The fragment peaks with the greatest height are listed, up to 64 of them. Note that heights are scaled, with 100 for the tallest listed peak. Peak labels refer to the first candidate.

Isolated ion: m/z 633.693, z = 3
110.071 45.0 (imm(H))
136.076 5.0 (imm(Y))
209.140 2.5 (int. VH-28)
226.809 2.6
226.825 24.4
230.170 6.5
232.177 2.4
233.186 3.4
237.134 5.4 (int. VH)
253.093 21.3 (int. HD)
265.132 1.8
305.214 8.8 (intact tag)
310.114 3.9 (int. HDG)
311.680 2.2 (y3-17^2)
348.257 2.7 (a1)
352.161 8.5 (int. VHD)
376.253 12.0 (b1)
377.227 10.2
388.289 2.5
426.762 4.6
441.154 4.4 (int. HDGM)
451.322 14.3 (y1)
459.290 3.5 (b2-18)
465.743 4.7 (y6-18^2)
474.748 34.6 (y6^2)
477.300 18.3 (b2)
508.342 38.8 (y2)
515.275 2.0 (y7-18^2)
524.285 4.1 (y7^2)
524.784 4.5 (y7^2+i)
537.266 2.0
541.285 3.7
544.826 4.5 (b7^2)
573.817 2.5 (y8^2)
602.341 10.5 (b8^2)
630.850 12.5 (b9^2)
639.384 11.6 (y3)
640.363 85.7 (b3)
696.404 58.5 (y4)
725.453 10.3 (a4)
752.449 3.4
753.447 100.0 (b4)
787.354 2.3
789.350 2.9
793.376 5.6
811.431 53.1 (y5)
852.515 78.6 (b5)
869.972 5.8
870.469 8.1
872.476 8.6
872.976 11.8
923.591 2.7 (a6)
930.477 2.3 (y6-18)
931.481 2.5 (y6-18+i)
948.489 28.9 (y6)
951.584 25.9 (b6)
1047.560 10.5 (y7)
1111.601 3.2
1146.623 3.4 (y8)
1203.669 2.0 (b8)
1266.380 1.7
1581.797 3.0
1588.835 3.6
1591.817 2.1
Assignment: [TMTpro]-ATYIVVHDGMGK[TMTpro] (0.99)
Mods: a TMTpro tag on the N-terminus and a TMTpro tag on K12
Elemental formula: C73[13C]14H141N17[15N]4O23S
Backbone bonds with an ion: 11 of 11
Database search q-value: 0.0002
Order not shown by the fragments: none

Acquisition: Peptides were generated by digestion with trypsin. Spectra were acquired on Orbitrap Fusion Lumos.